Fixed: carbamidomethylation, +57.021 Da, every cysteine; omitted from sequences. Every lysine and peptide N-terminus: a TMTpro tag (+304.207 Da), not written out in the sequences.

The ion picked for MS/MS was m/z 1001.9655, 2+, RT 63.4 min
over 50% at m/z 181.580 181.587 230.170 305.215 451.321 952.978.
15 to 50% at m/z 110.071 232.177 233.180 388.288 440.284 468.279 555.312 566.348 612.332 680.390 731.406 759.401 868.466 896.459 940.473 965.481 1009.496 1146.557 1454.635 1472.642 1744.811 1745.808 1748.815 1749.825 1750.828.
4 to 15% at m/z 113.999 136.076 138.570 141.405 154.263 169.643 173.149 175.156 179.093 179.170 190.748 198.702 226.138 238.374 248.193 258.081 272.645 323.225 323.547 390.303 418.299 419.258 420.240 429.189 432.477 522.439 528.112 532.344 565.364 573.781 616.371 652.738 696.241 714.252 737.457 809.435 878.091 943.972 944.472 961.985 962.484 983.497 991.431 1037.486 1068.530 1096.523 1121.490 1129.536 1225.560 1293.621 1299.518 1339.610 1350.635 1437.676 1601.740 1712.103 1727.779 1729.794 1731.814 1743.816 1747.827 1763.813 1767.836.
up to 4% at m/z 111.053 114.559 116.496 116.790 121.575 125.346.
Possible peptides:
#1 YSGFHS(+79.97)MENDK | very high, 99%
PTMs: phosphorylation on S6; Molecular formula: C72[13C]14H130N17[15N]4O29PS; Monoisotopic mass: 2001.9153 Da; Share of listed intensity explained: 48%; Cleavages seen: 10 of 10; Protein: Secreted ookinete protein, putative (PF3D7_0108700, Q8I255); Species: Plasmodium falciparum; Neutral mass: 2001.916 Da
Ions assigned:
- y1, 451.321
- whole tag, 305.215
- precursor-H3PO4^2, 952.978
- b4, 759.401
- a4, 731.406
- b1, 468.279
- b3, 612.332
- imm H, 110.071
- b5, 896.459
- a1, 440.284
- y6-H3PO4, 1009.496
- b10-H3PO4, 1454.635
- y7-H3PO4, 1146.557
- y5, 940.473
- a5, 868.466
- y2, 566.348
- b2, 555.312
- b6-H3PO4, 965.481
- y3, 680.390
- b8-H3PO4, 1225.560
- y4, 809.435
- b9-H3PO4, 1339.610
- b7-H3PO4, 1096.523
- y10-H3PO4, 1437.676
- y7-H3PO4^2, 573.781
- y8-H3PO4, 1293.621
- imm Y, 136.076
- int. SGFH, 429.189
- y9-H3PO4, 1350.635

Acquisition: The sample is from Plasmodium falciparum 3D7. The sample: strain: 3D7; material: schizonts; treatment: compound 2 for 2 h then washout for 15 min; extract: phosphopeptides (SMOAC TiO2 and Fe-NTA), high pH reversed-phase fraction; tmt mix: PKG-GFP control, pkg T695A and pkg T695E lines (rapamycin treated), 3 biological x 2 technical replicates; fraction: 4. The peptides result from digestion with trypsin. Acquired on Orbitrap Eclipse with HCD.